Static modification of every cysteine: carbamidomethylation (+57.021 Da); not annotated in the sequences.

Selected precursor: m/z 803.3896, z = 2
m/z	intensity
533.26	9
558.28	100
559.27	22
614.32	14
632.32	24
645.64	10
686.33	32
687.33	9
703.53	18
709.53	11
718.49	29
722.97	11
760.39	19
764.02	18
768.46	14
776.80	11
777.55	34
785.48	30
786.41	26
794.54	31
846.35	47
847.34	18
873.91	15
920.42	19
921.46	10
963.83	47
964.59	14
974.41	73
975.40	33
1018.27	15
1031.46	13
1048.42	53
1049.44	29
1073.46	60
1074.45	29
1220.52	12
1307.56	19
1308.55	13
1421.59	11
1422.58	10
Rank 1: GLQSFVQCQPFER[Label:13C(6)15N(4)] [very high]
Formula: C64[13C]6H106N16[15N]4O21S
Theoretical neutral mass: 1604.7645 Da
Share of listed intensity explained: 73%
Bond coverage: 9 of 12
From protein: E3 ubiquitin-protein ligase HUWE1 (HUWE1, Q7Z6Z7)
Protein's organism: Homo sapiens
Neutral mass: 1604.765 Da
Labelled peaks: 558.28 y4, 974.41 y7, 1073.46 y8, 1048.42 b9, 846.35 y6, 975.40 y7+i, 686.33 y5, 794.54 parent-H2O(2+), 1049.44 b9+i, 718.49 y11(2+), 1074.45 y8+i, 632.32 b6, 559.27 y4+i, 920.42 b8, 760.39 b7, 1307.56 y10, 847.34 y6+i, 614.32 b6-H2O, 1308.55 y10+i, 1031.46 b9-NH3, 1220.52 y9, 1421.59 b12, 1422.58 b12+i, 921.46 b8+i, 533.26 b5, 687.33 y5+i

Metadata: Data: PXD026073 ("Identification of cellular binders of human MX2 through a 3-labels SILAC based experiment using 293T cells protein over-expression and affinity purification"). The biological material was derived from Homo sapiens. The sample: strain: 293T; material: cell lysate; extract: streptavidin affinity purification. Protease: trypsin. MS used: LTQ Orbitrap Velos. MS2 resolution: low (0.5 m/z tolerance).